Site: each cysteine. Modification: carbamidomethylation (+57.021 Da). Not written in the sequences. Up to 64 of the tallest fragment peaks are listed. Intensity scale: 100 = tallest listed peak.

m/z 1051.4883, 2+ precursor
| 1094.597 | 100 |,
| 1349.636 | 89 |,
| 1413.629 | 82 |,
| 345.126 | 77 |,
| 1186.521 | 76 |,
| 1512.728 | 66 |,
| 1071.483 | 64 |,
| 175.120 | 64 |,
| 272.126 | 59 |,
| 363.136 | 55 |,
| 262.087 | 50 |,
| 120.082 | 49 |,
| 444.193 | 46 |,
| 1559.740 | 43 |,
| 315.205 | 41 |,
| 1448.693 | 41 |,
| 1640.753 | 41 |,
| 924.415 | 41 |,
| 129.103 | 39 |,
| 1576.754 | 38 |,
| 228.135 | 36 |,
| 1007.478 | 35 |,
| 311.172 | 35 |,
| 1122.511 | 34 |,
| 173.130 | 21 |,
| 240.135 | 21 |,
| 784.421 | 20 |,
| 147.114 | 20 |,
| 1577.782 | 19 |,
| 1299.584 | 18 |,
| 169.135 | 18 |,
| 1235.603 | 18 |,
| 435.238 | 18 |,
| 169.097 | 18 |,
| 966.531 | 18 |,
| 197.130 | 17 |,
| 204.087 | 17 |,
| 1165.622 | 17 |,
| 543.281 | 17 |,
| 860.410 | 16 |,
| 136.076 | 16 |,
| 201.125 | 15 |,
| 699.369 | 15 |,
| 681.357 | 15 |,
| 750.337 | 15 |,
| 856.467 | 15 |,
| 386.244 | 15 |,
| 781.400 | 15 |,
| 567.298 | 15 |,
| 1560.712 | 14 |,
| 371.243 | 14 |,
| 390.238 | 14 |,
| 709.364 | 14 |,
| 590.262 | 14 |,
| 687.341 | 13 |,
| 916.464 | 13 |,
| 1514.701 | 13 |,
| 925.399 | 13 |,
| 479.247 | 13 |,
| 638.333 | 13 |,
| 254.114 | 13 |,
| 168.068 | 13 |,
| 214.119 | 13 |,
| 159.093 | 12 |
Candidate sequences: {"TCTVQVNLDFSSEADM(ox)IR": "very strong"}
Elemental formula: C86H140N24O33S2
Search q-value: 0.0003
Precursor neutral mass: 2100.962 Da
Marked peaks: 120.082 (immonium F), 173.130 (int(TV-CO)), 175.120 (y1), 201.125 (int(TV)), 214.119 (int(VN)), 228.135 (int(VQ)), 262.087 (b2), 345.126 (b3-H2O), 363.136 (b3), 371.243 (y3-CH4SO), 435.238 (y3), 444.193 (b4-H2O), 590.262 (b5), 750.337 (y6), 860.410 (y8-CH4SO), 916.464 (b8), 924.415 (y8), 1007.478 (y9-CH4SO), 1071.483 (y9), 1122.511 (y10-CH4SO), 1186.521 (y10), 1235.603 (y11-CH4SO), 1299.584 (y11), 1349.636 (y12-CH4SO), 1413.629 (y12), 1512.728 (y13), 1640.753 (y14)

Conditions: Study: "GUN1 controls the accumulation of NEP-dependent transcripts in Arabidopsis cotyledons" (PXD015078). Species sampled: Arabidopsis thaliana. Conditions of this sample: strain: Col-0; genotype: wild type; material: seedlings (cotyledons); treatment: none (no lincomycin); time: 6 days after sowing; extract: soluble protein fraction. The protease here was trypsin. Instrument: Q Exactive.